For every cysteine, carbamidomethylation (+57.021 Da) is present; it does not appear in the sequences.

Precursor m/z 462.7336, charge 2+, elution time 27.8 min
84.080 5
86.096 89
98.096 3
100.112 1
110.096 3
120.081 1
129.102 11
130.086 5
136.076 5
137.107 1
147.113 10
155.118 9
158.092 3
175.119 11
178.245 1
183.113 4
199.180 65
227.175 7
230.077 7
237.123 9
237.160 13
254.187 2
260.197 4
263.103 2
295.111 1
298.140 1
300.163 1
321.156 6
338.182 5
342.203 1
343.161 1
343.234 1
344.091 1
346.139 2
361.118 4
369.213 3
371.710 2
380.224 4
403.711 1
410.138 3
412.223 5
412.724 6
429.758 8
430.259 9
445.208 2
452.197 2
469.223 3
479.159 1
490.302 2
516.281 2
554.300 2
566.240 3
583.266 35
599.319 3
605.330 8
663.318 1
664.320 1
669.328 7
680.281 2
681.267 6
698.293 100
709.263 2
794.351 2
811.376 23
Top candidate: LIDNMYR
Certainty: 99%
Runners-up: none
Molecular formula: C40H65N11O12S | Precursor error: -0.9 ppm | Explained intensity: 70% | Backbone bonds with an ion: 6 of 6 | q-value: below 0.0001 | Precursor neutral mass: 923.453 Da
Ion assignments: immonium L/I = 86.096; immonium Y = 136.076; y1-NH3 = 158.092; y1 = 175.119; a2 = 199.180; b2 = 227.175; DN internal = 230.077; MY internal = 295.111; y2-NH3 = 321.156; y2 = 338.182; b3 = 342.203; IDN internal = 343.161; DNM internal = 361.118; y3-NH3 = 452.197; y3 = 469.223; y4-NH3 = 566.240; y4 = 583.266; y5-H2O = 680.281; y5-NH3 = 681.267; y5 = 698.293; y6-NH3 = 794.351; y6 = 811.376

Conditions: Origin (species): Prevotella intermedia ATCC 25611 = DSM 20706. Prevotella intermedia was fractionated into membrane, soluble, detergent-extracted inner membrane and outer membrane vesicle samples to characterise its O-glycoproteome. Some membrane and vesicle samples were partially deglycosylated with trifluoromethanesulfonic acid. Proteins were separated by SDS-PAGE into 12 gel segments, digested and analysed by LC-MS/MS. Experimental condition: strain: ATCC 25611. The peptides result from digestion with trypsin. Acquisition instrument: Orbitrap Fusion Lumos.